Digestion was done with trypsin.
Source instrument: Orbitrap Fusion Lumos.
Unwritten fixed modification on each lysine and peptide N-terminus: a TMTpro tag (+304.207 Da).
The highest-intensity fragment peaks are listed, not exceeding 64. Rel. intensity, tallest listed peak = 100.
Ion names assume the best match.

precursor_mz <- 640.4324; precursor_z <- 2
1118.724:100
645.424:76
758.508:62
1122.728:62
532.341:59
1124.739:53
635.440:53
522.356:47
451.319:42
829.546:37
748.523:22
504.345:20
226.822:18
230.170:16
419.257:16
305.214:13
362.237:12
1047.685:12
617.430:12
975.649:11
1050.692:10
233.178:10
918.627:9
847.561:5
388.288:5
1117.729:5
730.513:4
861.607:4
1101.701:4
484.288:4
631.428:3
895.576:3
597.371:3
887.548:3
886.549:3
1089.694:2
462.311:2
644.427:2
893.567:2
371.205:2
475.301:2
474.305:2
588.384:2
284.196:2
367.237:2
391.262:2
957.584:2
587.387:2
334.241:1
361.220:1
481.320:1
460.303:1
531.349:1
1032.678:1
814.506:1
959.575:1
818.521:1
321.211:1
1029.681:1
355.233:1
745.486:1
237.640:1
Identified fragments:
y1 451.32
y2 522.36
y3 635.44
y4 748.52
y5 861.61
y6 918.63
b1 362.24
b2 419.26
b3 532.34
b4 645.42
b5 758.51
b6 829.55
y3-H2O 617.43
y4-H2O 730.51
a1 334.24
a2 391.26
a3 504.35
parent-H2O++ 631.43
internal GLI 284.20
intact tag 305.21
Proposed peptides: {"GGLILAK": "near certain"}
PTMs: only the fixed ones
Chemical formula: C47[13C]14H108N10[15N]4O14
Monoisotopic mass: 1278.8521 Da
Precursor neutral mass: 1278.850 Da